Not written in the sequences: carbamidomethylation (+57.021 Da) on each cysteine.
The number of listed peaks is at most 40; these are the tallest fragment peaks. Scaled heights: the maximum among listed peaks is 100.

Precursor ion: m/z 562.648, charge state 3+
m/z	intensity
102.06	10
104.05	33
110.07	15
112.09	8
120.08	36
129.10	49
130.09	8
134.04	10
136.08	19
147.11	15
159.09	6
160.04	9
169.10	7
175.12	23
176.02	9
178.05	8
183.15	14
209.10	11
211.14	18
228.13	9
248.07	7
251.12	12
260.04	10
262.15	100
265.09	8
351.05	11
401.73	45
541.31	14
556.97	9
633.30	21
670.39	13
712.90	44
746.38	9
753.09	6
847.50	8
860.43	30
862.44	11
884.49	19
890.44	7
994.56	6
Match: RLAISEVDLGRVDSR
Conf.: 90%
Other contenders: -
Modified residues: none; Molecular formula: C70H124N24O24; Intensity explained: 38%; Bonds covered: 4 of 14; Measured neutral mass: 1684.922 Da; Order not fixed by the main ion series: R1-E6, V7-D8, L9-D13
Fragment matches:
102.06	10	immonium E
104.05	33	?
110.07	15	?
112.09	8	immonium R-NH3
120.08	36	?
129.10	49	?
130.09	8	?
134.04	10	?
136.08	19	?
147.11	15	?
159.09	6	?
160.04	9	?
169.10	7	?
175.12	23	y1+
176.02	9	?
178.05	8	?
183.15	14	?
209.10	11	?
211.14	18	?
228.13	9	?
248.07	7	?
251.12	12	?
260.04	10	?
262.15	100	y2+
265.09	8	?
351.05	11	?
401.73	45	y7++
541.31	14	?
556.97	9	prec-NH3+++
633.30	21	?
670.39	13	b6+
712.90	44	b13++
746.38	9	?
753.09	6	?
847.50	8	?
860.43	30	?
862.44	11	?
884.49	19	b8+
890.44	7	?
994.56	6	?

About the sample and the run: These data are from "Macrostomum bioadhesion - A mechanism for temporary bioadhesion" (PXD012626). Sample source (organism): Macrostomum lignano. The sample: strain: DV1. For digestion, trypsin was used. The spectra come from Q Exactive, and fragmentation was by HCD.